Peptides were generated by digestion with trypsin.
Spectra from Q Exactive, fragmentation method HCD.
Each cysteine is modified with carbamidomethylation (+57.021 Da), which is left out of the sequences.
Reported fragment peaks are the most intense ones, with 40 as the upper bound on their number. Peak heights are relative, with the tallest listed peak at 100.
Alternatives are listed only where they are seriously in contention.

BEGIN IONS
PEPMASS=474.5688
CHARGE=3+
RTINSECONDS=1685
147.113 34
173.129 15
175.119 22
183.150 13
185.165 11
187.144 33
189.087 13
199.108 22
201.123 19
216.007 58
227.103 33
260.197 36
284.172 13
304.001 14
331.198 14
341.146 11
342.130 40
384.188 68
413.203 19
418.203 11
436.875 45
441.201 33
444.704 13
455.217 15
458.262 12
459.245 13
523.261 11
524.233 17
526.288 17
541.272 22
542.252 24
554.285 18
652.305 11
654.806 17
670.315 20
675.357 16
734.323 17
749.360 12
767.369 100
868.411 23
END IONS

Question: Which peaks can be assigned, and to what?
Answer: y6 = 767.369; y6++ = 384.188; y11+++ = 436.875; PEN[Deamidated] internal = 342.130; y1 = 147.113; PEN[Deamidated]V internal = 441.201; y7 = 868.411; y4 = 541.272; y5 = 670.315; N[Deamidated]VTP internal = 413.203; b5 = 554.285; a5 = 526.288; y11++ = 654.806; b4 = 455.217; a2 = 183.150; y2 = 284.172; y6-H2O = 749.360; y4-H2O = 523.261; y5-H2O = 652.305

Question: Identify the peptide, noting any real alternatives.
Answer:
1. LPEN[Deamidated]VTPEEQHK (strong, 95%)